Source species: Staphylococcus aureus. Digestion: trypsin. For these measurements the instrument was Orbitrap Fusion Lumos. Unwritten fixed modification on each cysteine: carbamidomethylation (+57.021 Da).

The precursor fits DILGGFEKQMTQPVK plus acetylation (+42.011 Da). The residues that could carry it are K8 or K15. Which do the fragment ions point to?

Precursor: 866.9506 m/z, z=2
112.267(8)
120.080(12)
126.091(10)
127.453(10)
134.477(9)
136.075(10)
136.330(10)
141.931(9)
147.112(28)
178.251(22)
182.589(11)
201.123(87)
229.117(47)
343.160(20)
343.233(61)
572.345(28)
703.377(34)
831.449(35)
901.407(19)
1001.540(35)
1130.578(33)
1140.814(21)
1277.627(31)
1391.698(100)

Placement on K8 fits y3 at 343.233, y6 at 703.377 and y7 at 831.449; placement on K15 does not. The modification sits at K8, so the peptide is DILGGFEK[+42.0106]QMTQPVK.

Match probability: 90%
Labelled peaks:
imm(F)	120.080
imm(K(ac)-NH3)	126.091
y1	147.112
a2	201.123
b2	229.117
y3	343.233
y5	572.345
y6	703.377
y7	831.449
y8	1001.540
y9	1130.578
y12	1391.698